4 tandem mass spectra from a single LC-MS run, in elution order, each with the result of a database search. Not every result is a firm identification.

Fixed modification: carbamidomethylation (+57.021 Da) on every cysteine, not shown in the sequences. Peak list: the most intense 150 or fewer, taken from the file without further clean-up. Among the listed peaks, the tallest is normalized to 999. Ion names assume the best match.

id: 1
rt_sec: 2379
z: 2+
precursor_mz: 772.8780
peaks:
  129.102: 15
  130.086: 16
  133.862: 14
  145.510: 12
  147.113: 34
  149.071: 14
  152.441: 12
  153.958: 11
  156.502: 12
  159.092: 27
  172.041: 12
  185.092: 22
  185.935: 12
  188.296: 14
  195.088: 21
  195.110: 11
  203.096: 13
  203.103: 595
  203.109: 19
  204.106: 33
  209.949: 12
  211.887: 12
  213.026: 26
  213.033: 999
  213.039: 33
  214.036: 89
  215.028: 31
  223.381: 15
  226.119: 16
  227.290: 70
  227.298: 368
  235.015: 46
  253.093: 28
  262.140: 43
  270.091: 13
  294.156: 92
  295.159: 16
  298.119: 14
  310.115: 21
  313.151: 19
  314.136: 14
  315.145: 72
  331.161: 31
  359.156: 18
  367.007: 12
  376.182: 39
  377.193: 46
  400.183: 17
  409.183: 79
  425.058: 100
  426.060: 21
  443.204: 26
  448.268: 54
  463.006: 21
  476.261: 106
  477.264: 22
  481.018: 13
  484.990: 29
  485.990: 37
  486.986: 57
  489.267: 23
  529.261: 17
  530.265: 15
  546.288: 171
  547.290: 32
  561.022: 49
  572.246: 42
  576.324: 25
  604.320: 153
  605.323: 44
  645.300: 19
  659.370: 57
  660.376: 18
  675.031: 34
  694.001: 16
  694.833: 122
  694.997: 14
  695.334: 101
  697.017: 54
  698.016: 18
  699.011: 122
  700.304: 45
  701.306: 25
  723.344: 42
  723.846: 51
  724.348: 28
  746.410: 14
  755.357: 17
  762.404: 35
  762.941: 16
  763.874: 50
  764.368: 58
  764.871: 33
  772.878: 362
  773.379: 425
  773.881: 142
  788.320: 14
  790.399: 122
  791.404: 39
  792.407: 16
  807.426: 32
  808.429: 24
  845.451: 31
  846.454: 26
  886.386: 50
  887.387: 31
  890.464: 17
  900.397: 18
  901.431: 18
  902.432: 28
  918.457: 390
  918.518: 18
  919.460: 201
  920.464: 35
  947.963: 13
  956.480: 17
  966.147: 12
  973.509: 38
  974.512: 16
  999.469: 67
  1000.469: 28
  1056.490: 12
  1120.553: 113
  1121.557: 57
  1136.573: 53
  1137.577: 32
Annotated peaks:
ion	m/z
y1 +K	147.113
y2 +D	262.140
y3 +N	376.182
y4 +L	489.267
y5 +G	546.288
y6 +I	659.370
y7 +W	845.451
y8 +Q	973.509
y9 +Y	1136.573
y11²⁺ +HD	694.833
y12²⁺ +G	723.344
b3 +VGH	294.156
b4 +D	409.183
b5 +Y	572.246
b6 +Q	700.304
b7 +W	886.386
b8 +I	999.469
b9 +G	1056.490
y1-NH3	130.086
y3-NH3	359.156
y5-NH3	529.261
y8-NH3	956.480
a2	129.102
precursor-H2O²⁺	763.874
precursor-NH3²⁺	764.368
precursor²⁺	772.878
GHD internal	310.115
GLND internal	400.183
W immonium	159.092
b3+i	295.159
y5+i	547.290
y6+i	660.376
y11²⁺+i	695.334
b6+i	701.306
y12²⁺+i	723.846
y12²⁺+2i	724.348
precursor-NH3²⁺+i	764.871
precursor²⁺+i	773.379
precursor²⁺+2i	773.881
y7+i	846.454
b7+i	887.387
y8+i	974.512
b8+i	1000.469
y9+i	1137.577
Peptide: VGHDYQWIGLNDK (0.99)
From protein: Versican core protein (VCAN, P13611) | Organism: Homo sapiens

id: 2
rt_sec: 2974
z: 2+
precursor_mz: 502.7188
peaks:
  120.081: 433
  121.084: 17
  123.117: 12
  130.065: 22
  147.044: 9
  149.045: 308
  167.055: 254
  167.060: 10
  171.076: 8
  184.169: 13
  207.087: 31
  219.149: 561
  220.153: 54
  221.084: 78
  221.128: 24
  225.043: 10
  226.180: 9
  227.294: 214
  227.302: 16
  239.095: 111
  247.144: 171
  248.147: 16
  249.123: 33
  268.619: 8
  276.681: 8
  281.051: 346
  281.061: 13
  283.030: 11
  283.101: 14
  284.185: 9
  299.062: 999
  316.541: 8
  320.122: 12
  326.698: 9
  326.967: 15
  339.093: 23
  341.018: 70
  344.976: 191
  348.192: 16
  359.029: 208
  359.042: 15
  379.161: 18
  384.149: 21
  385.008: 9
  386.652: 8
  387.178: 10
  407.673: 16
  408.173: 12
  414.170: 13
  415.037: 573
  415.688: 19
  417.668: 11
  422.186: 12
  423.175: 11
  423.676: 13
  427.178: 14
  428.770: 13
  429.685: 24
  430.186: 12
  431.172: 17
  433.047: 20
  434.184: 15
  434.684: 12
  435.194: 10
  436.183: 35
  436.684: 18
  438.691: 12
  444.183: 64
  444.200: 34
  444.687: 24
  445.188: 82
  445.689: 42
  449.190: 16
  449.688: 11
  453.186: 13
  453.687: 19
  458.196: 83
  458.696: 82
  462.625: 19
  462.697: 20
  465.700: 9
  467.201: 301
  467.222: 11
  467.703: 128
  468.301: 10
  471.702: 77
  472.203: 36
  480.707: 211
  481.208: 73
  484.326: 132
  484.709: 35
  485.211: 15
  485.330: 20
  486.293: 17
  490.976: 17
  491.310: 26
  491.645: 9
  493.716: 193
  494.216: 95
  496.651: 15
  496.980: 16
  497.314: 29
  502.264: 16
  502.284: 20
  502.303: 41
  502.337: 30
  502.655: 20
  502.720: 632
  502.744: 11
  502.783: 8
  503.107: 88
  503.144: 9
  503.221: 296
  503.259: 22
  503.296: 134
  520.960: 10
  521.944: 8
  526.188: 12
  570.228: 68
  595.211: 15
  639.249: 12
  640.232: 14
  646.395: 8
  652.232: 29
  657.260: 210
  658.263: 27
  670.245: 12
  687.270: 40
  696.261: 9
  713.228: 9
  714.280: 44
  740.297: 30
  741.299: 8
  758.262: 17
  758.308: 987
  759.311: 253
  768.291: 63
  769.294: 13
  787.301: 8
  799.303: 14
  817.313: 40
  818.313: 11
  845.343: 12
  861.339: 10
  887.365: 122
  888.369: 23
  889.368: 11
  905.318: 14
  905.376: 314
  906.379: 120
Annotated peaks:
ion	m/z
y3 +MER	435.194
y6 +CYF	905.376
y6²⁺	453.186
b3 +VCY	423.175
b4 +F	570.228
y6-H2O	887.365
y6-H2O²⁺	444.183
precursor-H2O²⁺	493.716
precursor²⁺	502.720
F immonium	120.081
F immonium+i	121.084
y6-H2O²⁺+i	444.687
precursor-H2O²⁺+i	494.216
y6-H2O+i	888.369
y6-H2O+2i	889.368
y6+i	906.379
Peptide: VCYFMER (0.60)

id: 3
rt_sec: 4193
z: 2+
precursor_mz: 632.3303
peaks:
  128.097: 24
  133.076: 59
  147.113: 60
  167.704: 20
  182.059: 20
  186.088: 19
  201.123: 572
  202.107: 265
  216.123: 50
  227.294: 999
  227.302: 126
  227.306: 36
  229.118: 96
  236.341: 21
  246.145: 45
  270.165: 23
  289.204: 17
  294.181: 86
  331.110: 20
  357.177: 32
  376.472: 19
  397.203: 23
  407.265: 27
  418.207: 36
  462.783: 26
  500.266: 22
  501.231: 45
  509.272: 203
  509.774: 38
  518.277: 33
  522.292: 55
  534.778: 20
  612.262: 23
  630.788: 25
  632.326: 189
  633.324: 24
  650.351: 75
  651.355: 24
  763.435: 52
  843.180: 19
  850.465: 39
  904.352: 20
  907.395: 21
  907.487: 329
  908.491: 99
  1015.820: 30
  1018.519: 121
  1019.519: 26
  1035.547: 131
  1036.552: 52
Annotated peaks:
ion	m/z
y1 +K	147.113
y2 +F	294.181
y3 +I	407.265
y4 +D	522.292
y5 +Q	650.351
y6 +L	763.435
y7 +S	850.465
y8 +G	907.487
y9 +Q	1035.547
y9²⁺	518.277
b2 +DI	229.118
b3 +Q	357.177
b5 +GS	501.231
y9-NH3	1018.519
y9-H2O²⁺	509.272
a2	201.123
QG internal	186.088
y9-H2O²⁺+i	509.774
y5+i	651.355
y8+i	908.491
y9-NH3+i	1019.519
y9+i	1036.552
Peptide: DIQGSLQDIFK (0.99)
From protein: Cadherin-13 (CDH13, P55290) | Organism: Homo sapiens

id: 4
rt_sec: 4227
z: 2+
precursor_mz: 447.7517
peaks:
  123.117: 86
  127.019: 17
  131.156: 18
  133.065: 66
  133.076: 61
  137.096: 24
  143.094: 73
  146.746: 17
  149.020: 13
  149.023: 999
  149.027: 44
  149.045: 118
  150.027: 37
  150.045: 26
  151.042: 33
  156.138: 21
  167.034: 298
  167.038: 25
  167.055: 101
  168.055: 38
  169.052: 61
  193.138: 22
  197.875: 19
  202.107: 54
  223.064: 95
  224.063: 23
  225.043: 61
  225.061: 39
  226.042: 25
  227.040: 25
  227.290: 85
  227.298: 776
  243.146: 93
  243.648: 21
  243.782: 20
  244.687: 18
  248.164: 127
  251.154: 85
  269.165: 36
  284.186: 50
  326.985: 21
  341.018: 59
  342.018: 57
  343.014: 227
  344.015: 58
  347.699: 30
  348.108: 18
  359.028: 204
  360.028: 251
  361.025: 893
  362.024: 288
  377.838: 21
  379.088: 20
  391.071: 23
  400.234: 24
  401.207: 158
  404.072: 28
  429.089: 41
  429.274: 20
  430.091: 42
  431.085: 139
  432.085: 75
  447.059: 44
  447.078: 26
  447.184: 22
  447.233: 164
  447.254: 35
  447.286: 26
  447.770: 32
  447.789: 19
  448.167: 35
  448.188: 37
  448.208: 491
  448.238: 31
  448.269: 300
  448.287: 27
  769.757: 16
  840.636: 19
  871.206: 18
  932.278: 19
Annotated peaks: nothing assigned
Peptide: no peptide assigned

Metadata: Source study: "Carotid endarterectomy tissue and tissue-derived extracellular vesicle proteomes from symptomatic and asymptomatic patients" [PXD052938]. Sample organism: Homo sapiens. The digestion used trypsin. Setup: Orbitrap Exploris 480, HCD.